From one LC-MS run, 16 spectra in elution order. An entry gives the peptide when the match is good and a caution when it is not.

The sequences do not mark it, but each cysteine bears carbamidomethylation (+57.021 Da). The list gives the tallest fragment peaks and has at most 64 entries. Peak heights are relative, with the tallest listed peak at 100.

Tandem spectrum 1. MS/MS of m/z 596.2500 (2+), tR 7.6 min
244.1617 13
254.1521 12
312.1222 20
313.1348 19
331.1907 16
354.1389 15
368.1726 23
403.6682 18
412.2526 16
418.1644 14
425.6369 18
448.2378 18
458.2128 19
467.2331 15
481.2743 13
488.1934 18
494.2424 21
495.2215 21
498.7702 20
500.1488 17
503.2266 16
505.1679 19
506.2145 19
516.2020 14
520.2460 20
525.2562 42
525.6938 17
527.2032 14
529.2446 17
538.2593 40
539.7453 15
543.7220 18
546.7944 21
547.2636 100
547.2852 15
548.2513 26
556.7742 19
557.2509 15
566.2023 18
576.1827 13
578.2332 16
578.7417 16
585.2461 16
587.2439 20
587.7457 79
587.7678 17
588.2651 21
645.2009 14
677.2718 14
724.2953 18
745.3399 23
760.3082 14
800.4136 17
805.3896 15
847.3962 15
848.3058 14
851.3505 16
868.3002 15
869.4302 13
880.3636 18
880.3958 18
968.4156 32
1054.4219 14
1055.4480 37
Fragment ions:
  244.1617 y2 +PK
  800.4136 y8
  576.1827 b5
  869.4302 y9-H3PO4
  645.2009 b6-H2O
  547.2636 precursor-H3PO4 2+
  587.2439 precursor-H2O 2+
  587.7457 precursor-NH3 2+
Top hit: HSS(ph)PSSPTSPK
Reliability: 70%
Other candidates: HS(ph)SPSSPTSPK, probability 15%

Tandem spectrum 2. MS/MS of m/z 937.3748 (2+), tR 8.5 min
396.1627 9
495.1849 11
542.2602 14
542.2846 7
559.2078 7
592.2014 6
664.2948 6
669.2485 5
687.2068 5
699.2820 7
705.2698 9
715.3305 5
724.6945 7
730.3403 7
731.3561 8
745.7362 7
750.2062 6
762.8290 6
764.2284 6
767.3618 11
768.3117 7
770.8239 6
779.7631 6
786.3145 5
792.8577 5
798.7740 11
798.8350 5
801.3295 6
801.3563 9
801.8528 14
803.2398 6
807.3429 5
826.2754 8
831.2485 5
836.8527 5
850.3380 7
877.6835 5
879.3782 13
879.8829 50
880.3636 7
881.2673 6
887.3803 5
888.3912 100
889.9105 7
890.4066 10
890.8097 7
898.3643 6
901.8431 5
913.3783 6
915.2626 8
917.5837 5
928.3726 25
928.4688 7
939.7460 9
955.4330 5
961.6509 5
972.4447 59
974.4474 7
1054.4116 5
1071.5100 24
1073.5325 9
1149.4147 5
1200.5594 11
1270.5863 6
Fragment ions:
  542.2602 y5
  730.3403 y7 +ST
  972.4447 y10 +GGQ
  1071.5100 y11 +V
  1200.5594 y12 +E
  850.3380 y17 2+
  803.2398 b8
  955.4330 y10-NH3
  664.2948 y14-NH3 2+
  801.3563 y17-H3PO4 2+
  705.2698 b8-H3PO4
  888.3912 precursor-H3PO4 2+
  928.3726 precursor-H2O 2+
  396.1627 int(GSNH)
  801.8528 y17-H3PO4 2+ isotope
Top hit: SSSS(ph)TGSEVGGQSTGSNHK
Reliability: 30%
Other candidates: SSS(ph)STGSEVGGQSTGSNHK, probability 20%; SSSSTGS(ph)EVGGQSTGSNHK, probability 20%; SSSST(ph)GSEVGGQSTGSNHK, probability 15%

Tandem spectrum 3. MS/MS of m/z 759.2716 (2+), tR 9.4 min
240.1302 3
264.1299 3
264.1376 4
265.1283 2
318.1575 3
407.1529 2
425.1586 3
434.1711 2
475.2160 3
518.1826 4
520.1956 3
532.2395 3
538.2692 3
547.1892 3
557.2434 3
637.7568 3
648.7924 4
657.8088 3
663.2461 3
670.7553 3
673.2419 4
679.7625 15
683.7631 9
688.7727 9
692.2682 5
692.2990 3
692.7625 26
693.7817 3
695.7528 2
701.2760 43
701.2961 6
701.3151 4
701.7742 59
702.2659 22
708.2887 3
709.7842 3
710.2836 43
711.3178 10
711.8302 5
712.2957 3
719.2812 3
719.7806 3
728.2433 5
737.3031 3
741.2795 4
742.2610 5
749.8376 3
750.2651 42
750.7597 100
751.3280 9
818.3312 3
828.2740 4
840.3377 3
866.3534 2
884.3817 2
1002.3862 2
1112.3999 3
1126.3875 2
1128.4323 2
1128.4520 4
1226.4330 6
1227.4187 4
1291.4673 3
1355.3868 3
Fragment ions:
  673.2419 y5
  434.1711 y7 2+ +GH
  1226.4330 y10 +DED
  407.1529 b3 +QYD
  425.1586 y7-H2O 2+
  884.3817 y8-H3PO4
  547.1892 y9-H2O 2+
  1128.4520 y10-H3PO4
  518.1826 b4-H2O
  828.2740 b7-NH3
  264.1376 a2
  710.2836 precursor-H3PO4 2+
  750.2651 precursor-H2O 2+
  750.7597 precursor-NH3 2+
Top hit: QYDEDGHTS(ph)EEK
Reliability: 55%
Other candidates: QYDEDGHT(ph)SEEK, probability 35%

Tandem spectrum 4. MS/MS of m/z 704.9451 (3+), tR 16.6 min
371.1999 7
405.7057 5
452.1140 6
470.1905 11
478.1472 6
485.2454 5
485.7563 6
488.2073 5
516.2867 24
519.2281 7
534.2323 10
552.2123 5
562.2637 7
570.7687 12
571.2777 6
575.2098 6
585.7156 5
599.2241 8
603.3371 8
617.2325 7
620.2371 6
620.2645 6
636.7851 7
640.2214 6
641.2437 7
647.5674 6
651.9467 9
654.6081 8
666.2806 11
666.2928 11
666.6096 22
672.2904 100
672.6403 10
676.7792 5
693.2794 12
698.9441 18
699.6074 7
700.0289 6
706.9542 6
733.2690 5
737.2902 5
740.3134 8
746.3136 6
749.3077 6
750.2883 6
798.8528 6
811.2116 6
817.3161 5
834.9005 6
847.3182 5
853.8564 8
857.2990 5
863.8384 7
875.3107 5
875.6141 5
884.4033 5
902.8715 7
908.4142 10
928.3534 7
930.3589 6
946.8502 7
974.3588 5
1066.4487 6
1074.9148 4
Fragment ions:
  516.2867 y4
  371.1999 y6 2+ +PQ
  908.4142 y7 +S(ph)
  1066.4487 y9 +TG
  488.2073 b4
  617.2325 b5 +E
  875.3107 b7 +EE
  405.7057 y7-H3PO4 2+
  570.7687 y11-H3PO4 2+
  470.1905 b4-H2O
  599.2241 b5-H2O
  857.2990 b7-H2O
  750.2883 b14-H3PO4 2+
  847.3182 b15-NH3 2+
  863.8384 b16-H3PO4 2+
  672.2904 precursor-H3PO4 3+
  698.9441 precursor-H2O 3+
Top hit: DDKEEEEDGTGS(ph)PQLNNR
Reliability: 85%
Other candidates: DDKEEEEDGT(ph)GSPQLNNR, probability 5%

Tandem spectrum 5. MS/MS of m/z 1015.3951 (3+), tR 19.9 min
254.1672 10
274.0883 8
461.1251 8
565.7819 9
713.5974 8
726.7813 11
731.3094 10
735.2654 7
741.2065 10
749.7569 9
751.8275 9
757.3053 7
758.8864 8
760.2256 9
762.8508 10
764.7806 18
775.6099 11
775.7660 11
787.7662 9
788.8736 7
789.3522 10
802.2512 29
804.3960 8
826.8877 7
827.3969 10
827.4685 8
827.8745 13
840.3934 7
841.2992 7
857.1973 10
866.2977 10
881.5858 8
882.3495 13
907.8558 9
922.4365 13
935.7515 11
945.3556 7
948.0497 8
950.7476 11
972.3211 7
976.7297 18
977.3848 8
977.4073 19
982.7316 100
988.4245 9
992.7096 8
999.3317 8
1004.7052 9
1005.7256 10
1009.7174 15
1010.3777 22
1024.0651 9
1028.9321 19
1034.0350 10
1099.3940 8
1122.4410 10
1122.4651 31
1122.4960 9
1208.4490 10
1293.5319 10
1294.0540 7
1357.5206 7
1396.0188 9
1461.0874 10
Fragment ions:
  461.1251 y4
  802.2512 y7 +PED
  1396.0188 y25 2+
  565.7819 b11 2+
  758.8864 b14 2+ +KEE
  1028.9321 b18 2+
  922.4365 b17-H3PO4 2+
  1461.0874 b26-H2O 2+
  982.7316 precursor-H3PO4 3+
  1009.7174 precursor-NH3 3+
Top hit: RPGTQGHLGPEKEEEES(ph)DGEPEDS(ph)STS
Reliability: 35%
Other candidates: RPGTQGHLGPEKEEEES(ph)DGEPEDSS(ph)TS, probability 35%; RPGTQGHLGPEKEEEES(ph)DGEPEDSST(ph)S, probability 15%

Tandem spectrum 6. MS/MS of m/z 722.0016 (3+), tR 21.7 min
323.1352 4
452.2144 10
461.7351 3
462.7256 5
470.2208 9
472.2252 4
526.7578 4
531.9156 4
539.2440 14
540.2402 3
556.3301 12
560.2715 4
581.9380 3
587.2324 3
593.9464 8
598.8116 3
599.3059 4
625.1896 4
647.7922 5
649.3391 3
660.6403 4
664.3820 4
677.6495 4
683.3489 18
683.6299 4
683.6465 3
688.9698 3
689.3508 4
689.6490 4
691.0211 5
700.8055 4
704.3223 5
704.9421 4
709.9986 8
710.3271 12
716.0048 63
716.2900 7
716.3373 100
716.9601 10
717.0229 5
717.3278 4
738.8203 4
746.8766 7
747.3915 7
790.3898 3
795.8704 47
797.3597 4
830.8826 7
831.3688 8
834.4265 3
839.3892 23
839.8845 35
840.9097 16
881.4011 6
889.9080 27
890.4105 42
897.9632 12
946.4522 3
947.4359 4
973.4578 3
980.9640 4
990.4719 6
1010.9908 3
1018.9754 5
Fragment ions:
  556.3301 y4
  647.7922 y10 2+
  795.8704 y13 2+ +PQA
  839.3892 y14 2+ +S
  889.9080 y15 2+ +T
  946.4522 y16 2+ +I
  598.8116 y10-H3PO4 2+
  746.8766 y13-H3PO4 2+
  790.3898 y14-H3PO4 2+
  881.4011 y15-NH3 2+
  980.9640 y17-H2O 2+
  470.2208 b5-NH3
  689.3508 precursor-H3PO4 3+
  716.0048 precursor-H2O 3+
  716.3373 precursor-NH3 3+
  540.2402 int(PQANE)
  839.8845 y14 2+ isotope
  890.4105 y15 2+ isotope
Top hit: QGSITSPQANEQSVT(ph)PQRR
Reliability: 60%
Other candidates: QGSITSPQANEQS(ph)VTPQRR, probability 25%

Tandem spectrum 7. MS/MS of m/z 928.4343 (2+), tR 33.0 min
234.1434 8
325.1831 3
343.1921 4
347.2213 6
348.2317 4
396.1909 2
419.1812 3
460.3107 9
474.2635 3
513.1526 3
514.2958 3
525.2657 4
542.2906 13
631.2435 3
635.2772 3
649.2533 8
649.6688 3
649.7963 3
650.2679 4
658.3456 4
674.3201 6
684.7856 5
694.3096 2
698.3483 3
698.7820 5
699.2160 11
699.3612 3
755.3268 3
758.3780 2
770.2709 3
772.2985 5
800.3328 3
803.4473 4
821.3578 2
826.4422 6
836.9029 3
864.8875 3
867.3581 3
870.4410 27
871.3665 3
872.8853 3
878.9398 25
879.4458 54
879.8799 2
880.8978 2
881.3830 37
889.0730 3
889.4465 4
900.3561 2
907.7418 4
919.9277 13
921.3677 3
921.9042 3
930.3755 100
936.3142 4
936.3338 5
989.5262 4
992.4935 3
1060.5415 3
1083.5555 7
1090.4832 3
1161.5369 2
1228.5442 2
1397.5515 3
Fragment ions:
  234.1434 y2 +SK
  460.3107 y4 +LL
  803.4473 y7 +EDV
  1060.5415 y10 +AGE
  343.1921 b3 +KVD
  542.2906 b5 +AQ
  867.3581 b8 +SS(ph)A
  649.2533 b12 2+
  698.7820 b13 2+ +V
  755.3268 b14 2+ +L
  325.1831 b3-H2O
  525.2657 b5-NH3
  698.3483 b7-H3PO4
  649.7963 b13-H3PO4 2+
  514.2958 a5
  879.4458 precursor-H3PO4 2+
  919.9277 precursor-NH3 2+
Top hit: KVDAQSS(ph)AGEEDVLLSK
Reliability: 60%
Other candidates: KVDAQS(ph)SAGEEDVLLSK, probability 40%

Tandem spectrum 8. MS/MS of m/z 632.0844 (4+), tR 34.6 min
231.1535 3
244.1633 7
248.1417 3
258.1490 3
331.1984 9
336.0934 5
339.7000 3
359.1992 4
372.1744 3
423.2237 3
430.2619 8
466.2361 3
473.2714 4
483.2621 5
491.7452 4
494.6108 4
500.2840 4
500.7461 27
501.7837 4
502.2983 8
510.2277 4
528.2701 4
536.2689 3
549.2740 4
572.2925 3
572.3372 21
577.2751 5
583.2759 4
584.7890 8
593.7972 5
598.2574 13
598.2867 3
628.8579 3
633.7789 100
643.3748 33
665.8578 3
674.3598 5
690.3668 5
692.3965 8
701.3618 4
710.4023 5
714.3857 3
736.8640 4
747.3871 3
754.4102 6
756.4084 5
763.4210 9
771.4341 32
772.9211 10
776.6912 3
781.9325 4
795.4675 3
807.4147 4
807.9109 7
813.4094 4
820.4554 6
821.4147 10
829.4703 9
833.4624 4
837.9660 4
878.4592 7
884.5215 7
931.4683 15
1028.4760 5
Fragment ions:
  244.1633 y2 +PK
  331.1984 y3 +S
  430.2619 y4 +V
  572.3372 y6 +AA
  643.3748 y7 +A
  771.4341 y8 +Q
  884.5215 y9 +I
  372.1744 b3 +ELE
  710.4023 b6 +KPI
  821.4147 b14 2+
  754.4102 y8-NH3
  795.4675 y16-H3PO4 2+
  692.3965 b6-H2O
  820.4554 b7-H2O
  674.3598 b12-H3PO4 2+
Top hit: ELEKPIQSKPQS(ph)PVIQAAAVSPK
Reliability: 90%
Other candidates: ELEKPIQS(ph)KPQSPVIQAAAVSPK, probability 10%

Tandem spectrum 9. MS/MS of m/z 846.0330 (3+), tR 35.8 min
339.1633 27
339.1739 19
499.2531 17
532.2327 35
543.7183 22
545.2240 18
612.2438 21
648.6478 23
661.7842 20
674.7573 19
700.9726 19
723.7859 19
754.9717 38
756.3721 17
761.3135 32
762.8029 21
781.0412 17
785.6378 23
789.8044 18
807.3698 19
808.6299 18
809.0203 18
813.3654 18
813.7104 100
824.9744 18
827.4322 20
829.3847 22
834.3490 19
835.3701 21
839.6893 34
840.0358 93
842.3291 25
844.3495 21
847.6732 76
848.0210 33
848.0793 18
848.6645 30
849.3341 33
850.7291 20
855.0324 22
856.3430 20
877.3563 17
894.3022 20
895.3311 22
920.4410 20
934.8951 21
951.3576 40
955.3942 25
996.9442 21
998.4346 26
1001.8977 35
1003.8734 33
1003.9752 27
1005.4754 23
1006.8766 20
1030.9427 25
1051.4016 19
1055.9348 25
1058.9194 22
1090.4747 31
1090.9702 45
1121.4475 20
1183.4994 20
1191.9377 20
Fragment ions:
  543.7183 y9 2+
  612.2438 y10 2+ +H
  661.7842 y11 2+ +V
  762.8029 y13 2+ +SD
  1090.4747 y20 2+
  499.2531 y5-H3PO4
  339.1633 b4-H2O
  813.3654 precursor-H3PO4 3+
  840.0358 precursor-H2O 3+
  1090.9702 y20 2+ isotope
Top hit: GPTTGEGALDLSDVHS(ph)PPKS(ph)PEGK
Reliability: 90%

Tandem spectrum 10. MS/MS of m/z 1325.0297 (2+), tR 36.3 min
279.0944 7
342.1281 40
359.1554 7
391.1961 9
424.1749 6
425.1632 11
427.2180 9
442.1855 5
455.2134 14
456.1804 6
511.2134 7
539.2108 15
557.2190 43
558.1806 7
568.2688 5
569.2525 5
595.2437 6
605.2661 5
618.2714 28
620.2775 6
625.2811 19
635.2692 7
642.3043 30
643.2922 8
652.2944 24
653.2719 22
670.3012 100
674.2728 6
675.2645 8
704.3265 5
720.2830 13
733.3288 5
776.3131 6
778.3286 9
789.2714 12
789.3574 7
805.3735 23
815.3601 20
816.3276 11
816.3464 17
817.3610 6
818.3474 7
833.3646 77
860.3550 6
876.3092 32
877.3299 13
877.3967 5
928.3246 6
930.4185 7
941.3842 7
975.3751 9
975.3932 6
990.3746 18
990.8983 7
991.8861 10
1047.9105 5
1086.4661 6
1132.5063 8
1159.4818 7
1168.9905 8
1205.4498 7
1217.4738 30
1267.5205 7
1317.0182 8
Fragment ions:
  391.1961 y3 +SER
  789.2714 y7
  876.3092 y8 +S
  975.3751 y9 +V
  990.3746 y18 2+
  1217.4738 y22 2+
  442.1855 b4
  557.2190 b5 +D
  670.3012 b6 +I
  833.3646 b7 +Y
  930.4185 b8 +P
  778.3286 y8-H3PO4
  877.3967 y9-H3PO4
  941.3842 y18-H3PO4 2+
  424.1749 b4-H2O
  425.1632 b4-NH3
  539.2108 b5-H2O
  652.2944 b6-H2O
  653.2719 b6-NH3
  815.3601 b7-H2O
  816.3464 b7-NH3
  642.3043 a6
  805.3735 a7
  342.1281 int(PED)
  455.2134 int(PEDI)
  618.2714 int(PEDIY)
Top hit: TNPEDIYPSNPTDDDVSSGSS(ph)SER
Reliability: 45%
Other candidates: TNPEDIYPSNPTDDDVSSGS(ph)SSER, probability 20%; TNPEDIYPSNPTDDDVSSGSSS(ph)ER, probability 15%; TNPEDIYPSNPTDDDVSS(ph)GSSSER, probability 10%

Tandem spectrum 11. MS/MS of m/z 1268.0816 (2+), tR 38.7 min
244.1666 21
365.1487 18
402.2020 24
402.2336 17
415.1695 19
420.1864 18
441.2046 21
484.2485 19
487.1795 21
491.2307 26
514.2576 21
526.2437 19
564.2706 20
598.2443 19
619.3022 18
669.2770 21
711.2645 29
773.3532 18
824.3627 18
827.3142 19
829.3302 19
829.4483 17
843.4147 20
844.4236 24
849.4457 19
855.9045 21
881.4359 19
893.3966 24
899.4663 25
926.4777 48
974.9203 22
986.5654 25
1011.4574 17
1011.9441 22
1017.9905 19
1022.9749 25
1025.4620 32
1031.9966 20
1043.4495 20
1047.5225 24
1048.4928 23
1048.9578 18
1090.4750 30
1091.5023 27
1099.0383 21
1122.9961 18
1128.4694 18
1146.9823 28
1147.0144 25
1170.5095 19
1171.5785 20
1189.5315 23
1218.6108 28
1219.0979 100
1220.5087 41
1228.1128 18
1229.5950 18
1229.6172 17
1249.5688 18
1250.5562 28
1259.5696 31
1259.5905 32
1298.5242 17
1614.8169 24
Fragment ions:
  244.1666 y2 +PK
  402.2336 y4 +GT
  843.4147 y9
  1090.4750 y11 +CS
  1189.5315 y12 +V
  1022.9749 y19 2+
  491.2307 b5
  1249.5688 b11
  514.2576 y5-NH3
  1047.5225 y20-H3PO4 2+
  926.4777 b9-H3PO4
  1219.0979 precursor-H3PO4 2+
  1259.5696 precursor-NH3 2+
Top hit: NAASFPLRS(ph)PQPVCSPAGSEGTPK
Reliability: 90%

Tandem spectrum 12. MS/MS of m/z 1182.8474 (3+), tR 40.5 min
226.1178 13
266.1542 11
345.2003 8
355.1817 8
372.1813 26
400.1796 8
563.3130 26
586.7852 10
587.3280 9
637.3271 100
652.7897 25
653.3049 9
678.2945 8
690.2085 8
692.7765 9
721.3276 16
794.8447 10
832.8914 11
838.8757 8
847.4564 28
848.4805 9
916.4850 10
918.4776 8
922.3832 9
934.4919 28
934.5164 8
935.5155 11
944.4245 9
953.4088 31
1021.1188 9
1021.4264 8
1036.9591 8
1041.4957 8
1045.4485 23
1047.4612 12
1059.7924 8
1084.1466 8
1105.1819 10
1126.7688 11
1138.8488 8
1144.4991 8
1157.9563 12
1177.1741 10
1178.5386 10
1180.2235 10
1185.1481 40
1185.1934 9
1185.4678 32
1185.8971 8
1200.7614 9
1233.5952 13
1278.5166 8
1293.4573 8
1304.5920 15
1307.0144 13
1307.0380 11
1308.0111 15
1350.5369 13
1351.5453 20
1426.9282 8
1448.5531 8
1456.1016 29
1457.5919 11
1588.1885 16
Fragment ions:
  721.3276 y7
  1304.5920 y12
  652.7897 y12 2+
  953.4088 y19 2+
  1045.4485 y21 2+ +PS
  1307.0144 y26 2+
  1350.5369 y27 2+ +S
  1588.1885 y32 2+
  372.1813 b4
  637.3271 b7 +PPA
  847.4564 b9 +PL
  934.4919 b10 +S
  1233.5952 b13 +PDS
  1457.5919 b15 +GS(ph)
  794.8447 y16-H2O 2+
  838.8757 y17-NH3 2+
  944.4245 y19-H2O 2+
  1036.9591 y21-NH3 2+
  226.1178 b3-H2O
  916.4850 b10-H2O
  1177.1741 precursor-NH3 3+
  563.3130 int(PPAPLS)
Top hit: ATAQPPAPLSPDSGS(ph)PSPDSGSASPVEEEDVGSSEK
Reliability: 70%
Other candidates: ATAQPPAPLSPDS(ph)GSPSPDSGSASPVEEEDVGSSEK, probability 15%

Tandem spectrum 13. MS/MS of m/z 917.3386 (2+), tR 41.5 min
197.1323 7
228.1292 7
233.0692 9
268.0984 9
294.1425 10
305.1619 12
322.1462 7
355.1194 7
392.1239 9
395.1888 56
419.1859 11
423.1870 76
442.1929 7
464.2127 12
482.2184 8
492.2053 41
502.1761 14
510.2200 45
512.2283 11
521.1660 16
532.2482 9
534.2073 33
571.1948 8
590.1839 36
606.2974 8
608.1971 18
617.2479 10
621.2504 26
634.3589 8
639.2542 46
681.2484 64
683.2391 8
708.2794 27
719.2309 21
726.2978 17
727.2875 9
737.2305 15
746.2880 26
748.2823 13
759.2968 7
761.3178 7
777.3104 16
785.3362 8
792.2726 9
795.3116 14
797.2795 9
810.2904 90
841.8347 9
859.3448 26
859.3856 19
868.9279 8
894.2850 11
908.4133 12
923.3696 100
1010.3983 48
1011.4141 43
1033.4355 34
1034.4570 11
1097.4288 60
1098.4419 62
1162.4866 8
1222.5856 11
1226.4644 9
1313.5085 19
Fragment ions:
  419.1859 y3 +DER
  534.2073 y4 +D
  681.2484 y5 +M(ox)
  810.2904 y6 +E
  923.3696 y7 +L
  1010.3983 y8 +S
  1097.4288 y9 +S
  1226.4644 y10 +E
  1313.5085 y11 +S
  392.1239 b3 +(pyro)-QLS(ph)
  521.1660 b4 +E
  608.1971 b5 +S
  737.2305 b6 +E
  617.2479 y5-CH4SO
  746.2880 y6-CH4SO
  792.2726 y6-H2O
  1033.4355 y9-CH4SO
  294.1425 b3-H3PO4
  423.1870 b4-H3PO4
  510.2200 b5-H3PO4
  590.1839 b5-H2O
  639.2542 b6-H3PO4
  719.2309 b6-H2O
  726.2978 b7-H3PO4
  894.2850 b8-NH3
  197.1323 a2
  1098.4419 y9 isotope
Top hit: (pyro)-QLS(ph)ESESSLEM(ox)DDER
Reliability: 99%

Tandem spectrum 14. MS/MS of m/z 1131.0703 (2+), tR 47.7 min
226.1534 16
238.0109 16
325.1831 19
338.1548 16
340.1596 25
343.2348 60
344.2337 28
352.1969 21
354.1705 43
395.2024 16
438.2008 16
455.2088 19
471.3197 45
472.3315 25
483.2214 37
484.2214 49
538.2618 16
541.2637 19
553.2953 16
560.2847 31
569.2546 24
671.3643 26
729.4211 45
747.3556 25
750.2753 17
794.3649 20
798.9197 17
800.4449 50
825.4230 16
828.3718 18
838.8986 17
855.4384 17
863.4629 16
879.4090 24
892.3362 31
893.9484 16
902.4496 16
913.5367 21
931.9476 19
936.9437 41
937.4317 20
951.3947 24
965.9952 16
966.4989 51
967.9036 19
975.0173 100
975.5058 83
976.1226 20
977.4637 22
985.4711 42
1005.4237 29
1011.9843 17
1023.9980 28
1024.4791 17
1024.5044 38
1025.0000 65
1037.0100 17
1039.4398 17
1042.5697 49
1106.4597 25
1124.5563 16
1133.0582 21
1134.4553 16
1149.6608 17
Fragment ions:
  343.2348 y3 +PVK
  471.3197 y4 +K
  729.4211 y6 +EE
  800.4449 y7 +A
  913.5367 y8 +L
  1042.5697 y9 +E
  1023.9980 y17 2+
  1106.4597 b9
  838.8986 y14-NH3 2+
  902.4496 y15-H2O 2+
  975.0173 y17-H3PO4 2+
  1024.5044 y17 2+ isotope
  1025.0000 y17 2+ 2nd isotope
Top hit: TLPQQES(ph)LEIELAEEKPVK
Reliability: 85%
Other candidates: T(ph)LPQQESLEIELAEEKPVK, probability 5%

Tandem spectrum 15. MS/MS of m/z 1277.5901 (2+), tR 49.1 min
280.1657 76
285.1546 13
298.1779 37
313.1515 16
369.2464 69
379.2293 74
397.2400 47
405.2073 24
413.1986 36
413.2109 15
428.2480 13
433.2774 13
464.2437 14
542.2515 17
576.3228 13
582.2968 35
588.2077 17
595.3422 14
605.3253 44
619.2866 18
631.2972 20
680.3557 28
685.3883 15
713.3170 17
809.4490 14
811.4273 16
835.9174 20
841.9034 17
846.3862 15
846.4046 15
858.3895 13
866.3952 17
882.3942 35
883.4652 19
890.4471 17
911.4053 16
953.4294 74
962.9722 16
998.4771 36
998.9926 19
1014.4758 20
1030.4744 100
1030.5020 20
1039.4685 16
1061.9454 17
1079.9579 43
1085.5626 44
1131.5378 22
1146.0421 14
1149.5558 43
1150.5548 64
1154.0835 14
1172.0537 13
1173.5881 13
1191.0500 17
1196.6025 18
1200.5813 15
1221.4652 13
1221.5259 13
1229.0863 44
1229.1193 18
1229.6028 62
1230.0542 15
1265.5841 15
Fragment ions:
  405.2073 y3 +TER
  605.3253 y5 +SI
  866.3952 y7 +NM(ox)
  953.4294 y8 +S
  1149.5558 y10 +PV
  298.1779 b3 +LPS
  397.2400 b4 +V
  595.3422 b6 +PT
  809.4490 b8 +VD
  1131.5378 y10-H2O
  1200.5813 y11-CH4SO
  1030.4744 y19-H3PO4 2+
  1172.0537 y22-H3PO4 2+
  280.1657 b3-H2O
  379.2293 b4-H2O
  369.2464 a4
  413.1986 int(PTVD)
Top hit: LPSVPTVDSVS(ph)QDPVSNM(ox)SITER
Reliability: 55%
Other candidates: LPSVPTVDS(ph)VSQDPVSNM(ox)SITER, probability 35%

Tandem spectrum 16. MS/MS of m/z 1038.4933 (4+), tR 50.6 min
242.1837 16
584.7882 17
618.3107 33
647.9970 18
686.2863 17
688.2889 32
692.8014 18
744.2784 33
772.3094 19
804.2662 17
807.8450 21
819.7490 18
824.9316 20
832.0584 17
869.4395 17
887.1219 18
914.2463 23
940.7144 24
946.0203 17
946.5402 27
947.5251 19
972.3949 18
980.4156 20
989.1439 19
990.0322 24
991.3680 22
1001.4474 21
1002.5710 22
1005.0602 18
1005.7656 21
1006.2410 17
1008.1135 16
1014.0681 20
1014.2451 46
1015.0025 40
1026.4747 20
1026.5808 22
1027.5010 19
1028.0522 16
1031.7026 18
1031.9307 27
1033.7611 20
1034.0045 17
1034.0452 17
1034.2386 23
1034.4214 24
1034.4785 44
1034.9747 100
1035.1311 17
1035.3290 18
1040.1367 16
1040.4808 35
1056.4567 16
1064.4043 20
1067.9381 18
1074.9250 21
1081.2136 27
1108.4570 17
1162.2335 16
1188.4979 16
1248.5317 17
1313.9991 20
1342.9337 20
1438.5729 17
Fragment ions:
  618.3107 y5
  824.9316 y15 2+
  1074.9250 b18 2+
  1034.0045 precursor-H2O 4+
  1034.2386 precursor-NH3 4+
Top hit: GSY(ph)MEVEDNRSQVETDDLILKPGVVHVIDVDRGEEK
Reliability: 30%
Other candidates: GSYMEVEDNRS(ph)QVETDDLILKPGVVHVIDVDRGEEK, probability 10%; GS(ph)YMEVEDNRSQVETDDLILKPGVVHVIDVDRGEEK, probability 10%; GSYMEVEDNRSQVET(ph)DDLILKPGVVHVIDVDRGEEK, probability 5%

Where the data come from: The sample was sourced from Homo sapiens. Proteogenomic study of adenocarcinoma of the esophagogastric junction (AEG), profiling the proteome and phosphoproteome of tumor tissues and paired normal adjacent tissues from 103 untreated patients. Tumor versus normal differences and proteomic subtypes of tumors were examined. Tissue ground in liquid nitrogen, Triton X-100 lysis, TCA precipitation, trypsin digestion; IMAC phosphopeptide enrichment for phosphoproteome; nanoElute nanoLC on 25 cm C18 column, timsTOF Pro in PASEF mode. Digest: trypsin.